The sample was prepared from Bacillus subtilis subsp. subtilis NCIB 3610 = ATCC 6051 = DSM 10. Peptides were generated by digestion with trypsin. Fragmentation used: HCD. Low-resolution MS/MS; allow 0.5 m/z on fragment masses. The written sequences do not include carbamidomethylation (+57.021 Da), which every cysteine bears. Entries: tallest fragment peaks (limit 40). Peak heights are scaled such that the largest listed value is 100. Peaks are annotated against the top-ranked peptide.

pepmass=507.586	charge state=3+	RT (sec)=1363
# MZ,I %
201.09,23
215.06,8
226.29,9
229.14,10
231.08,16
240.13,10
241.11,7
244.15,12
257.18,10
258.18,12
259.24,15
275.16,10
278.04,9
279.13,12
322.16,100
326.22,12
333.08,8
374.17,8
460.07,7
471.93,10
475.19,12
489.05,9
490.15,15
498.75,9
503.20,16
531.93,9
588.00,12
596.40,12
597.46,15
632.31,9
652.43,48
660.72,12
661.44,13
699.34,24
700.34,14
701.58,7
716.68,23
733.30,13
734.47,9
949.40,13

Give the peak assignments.
201.09,b2
503.20,y4
949.40,y8
733.30,y6
596.40,y10^2+
475.19,y8^2+
660.72,y11^2+
531.93,y9^2+
632.31,y5

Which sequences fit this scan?
#1 AEEELSETESIRK (99%)

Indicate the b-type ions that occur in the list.
b2.

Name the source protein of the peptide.
Putative endonuclease MutS2 (mutSB, P94545), residues 533 to 545.

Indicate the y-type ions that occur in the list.
y4, y5, y6, y8, y9, y10 and y11.

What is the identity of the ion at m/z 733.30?
The peak at m/z 733.30 belongs to y6, i.e. the last 6 residues (TESIRK), charge 1+.